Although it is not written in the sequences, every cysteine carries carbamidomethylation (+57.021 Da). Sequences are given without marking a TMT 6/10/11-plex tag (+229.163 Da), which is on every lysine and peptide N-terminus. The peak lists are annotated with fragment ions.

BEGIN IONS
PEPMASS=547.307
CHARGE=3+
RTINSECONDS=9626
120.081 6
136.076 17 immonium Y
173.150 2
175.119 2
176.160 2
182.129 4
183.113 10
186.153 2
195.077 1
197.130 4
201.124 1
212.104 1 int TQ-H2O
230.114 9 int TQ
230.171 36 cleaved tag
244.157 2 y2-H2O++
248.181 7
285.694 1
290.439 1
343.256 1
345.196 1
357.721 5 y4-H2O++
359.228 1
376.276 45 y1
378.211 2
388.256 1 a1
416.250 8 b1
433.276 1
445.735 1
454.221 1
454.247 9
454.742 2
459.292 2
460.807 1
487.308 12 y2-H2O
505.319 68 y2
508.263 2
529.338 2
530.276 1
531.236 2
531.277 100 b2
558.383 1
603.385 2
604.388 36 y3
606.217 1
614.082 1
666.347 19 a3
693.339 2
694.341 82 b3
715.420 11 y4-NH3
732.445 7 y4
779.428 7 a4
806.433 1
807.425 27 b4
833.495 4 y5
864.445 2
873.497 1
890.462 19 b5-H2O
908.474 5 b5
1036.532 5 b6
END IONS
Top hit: WDYLTQVEK (99%)
Modified residues: only the fixed ones
Formula: C71[13C]8H120N14[15N]2O21
Cleavages seen: 8 of 8
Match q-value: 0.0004
Precursor neutral mass: 1638.899 Da

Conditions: Source species: Homo sapiens. Sample conditions: material: lung tissue; clinical group: never-smoker lung adenocarcinoma without EGFR or ALK alteration; extract: tryptic peptides, high-pH reversed-phase fraction, global proteome; fraction: 9. Proteins were proteolysed with trypsin. Spectra were recorded on Q Exactive using HCD fragmentation.